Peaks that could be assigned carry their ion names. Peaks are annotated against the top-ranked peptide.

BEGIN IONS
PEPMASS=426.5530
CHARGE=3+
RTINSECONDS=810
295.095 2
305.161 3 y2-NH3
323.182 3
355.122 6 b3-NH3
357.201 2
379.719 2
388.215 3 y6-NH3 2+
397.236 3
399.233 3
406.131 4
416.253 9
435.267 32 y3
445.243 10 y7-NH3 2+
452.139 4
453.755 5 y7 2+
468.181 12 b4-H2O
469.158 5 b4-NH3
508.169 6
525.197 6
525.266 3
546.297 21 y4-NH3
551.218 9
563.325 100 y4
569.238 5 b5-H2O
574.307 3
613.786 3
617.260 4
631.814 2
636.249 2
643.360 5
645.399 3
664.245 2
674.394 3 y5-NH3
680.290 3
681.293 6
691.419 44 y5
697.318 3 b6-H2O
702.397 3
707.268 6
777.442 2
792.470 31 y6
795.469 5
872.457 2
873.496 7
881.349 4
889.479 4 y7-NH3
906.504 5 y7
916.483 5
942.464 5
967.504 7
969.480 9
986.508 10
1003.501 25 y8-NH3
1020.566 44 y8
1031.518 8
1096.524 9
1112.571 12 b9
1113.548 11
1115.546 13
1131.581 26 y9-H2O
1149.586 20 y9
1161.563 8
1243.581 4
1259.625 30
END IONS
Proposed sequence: QENNTKQLRF - near certain
Formula: C54H88N18O18
Calculated monoisotopic mass: 1276.6524 Da
Protein's organism: Homo sapiens
Precursor neutral mass: 1276.637 Da
Residues whose order the peaks leave open: L8-R9

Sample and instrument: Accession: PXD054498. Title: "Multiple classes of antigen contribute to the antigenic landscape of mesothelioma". Sample species: Homo sapiens. Sample preparation did not include digestion with a protease. The peptides were measured on Bruker Daltonics timsTOF series.